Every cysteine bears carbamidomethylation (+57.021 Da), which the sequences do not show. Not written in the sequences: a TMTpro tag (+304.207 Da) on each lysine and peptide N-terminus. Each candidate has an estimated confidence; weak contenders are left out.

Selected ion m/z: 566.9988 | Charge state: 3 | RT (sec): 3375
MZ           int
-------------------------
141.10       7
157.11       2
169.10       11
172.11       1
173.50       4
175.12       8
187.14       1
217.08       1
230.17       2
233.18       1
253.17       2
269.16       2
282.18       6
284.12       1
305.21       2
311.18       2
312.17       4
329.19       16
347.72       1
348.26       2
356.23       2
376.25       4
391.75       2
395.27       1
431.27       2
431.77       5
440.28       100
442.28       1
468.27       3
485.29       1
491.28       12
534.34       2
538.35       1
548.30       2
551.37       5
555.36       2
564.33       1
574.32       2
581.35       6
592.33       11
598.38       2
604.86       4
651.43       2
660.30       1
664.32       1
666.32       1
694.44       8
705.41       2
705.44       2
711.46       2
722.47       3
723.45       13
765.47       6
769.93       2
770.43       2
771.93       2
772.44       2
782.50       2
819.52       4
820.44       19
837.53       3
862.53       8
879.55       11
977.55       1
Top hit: ADTLDPALLRPGR 99%
Theoretical neutral mass: 1697.9749 Da
Precursor mass error: -0.2 ppm
Explained intensity: 82%
Bonds covered: 11 of 12
Protein: 26S proteasome regulatory subunit 6B (Psmc4, Q63570)
Species: Rattus norvegicus
Order taken from the database: P11-G12
Fragment assignments:
| m/z | ion |
|---|---|
| 175.12 | y1 |
| 329.19 | y3 |
| 485.29 | y4 |
| 598.38 | y5 |
| 711.46 | y6 |
| 356.23 | y6++ |
| 782.50 | y7 |
| 391.75 | y7++ |
| 879.55 | y8 |
| 440.28 | y8++ |
| 604.86 | y11++ |
| 376.25 | b1 |
| 491.28 | b2 |
| 592.33 | b3 |
| 705.41 | b4 |
| 820.44 | b5 |
| 157.11 | y1-H2O |
| 311.18 | y3-H2O |
| 312.17 | y3-NH3 |
| 468.27 | y4-NH3 |
| 581.35 | y5-NH3 |
| 694.44 | y6-NH3 |
| 347.72 | y6-NH3++ |
| 765.47 | y7-NH3 |
| 862.53 | y8-NH3 |
| 431.77 | y8-NH3++ |
| 977.55 | y9-NH3 |
| 574.32 | b3-H2O |
| 348.26 | a1 |
| 564.33 | a3 |
| 141.10 | internal PA-CO |
| 169.10 | internal PA |
| 217.08 | internal DT |
| 282.18 | internal PAL |
| 284.12 | internal DPA |
| 395.27 | internal PALL |
| 551.37 | internal PALLR |
| 305.21 | whole tag |

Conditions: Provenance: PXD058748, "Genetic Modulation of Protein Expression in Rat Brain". The material is from Rattus norvegicus. Sample details: material: whole brain. The proteins had been digested by trypsin. MS instrument: Orbitrap Fusion | fragmentation: HCD.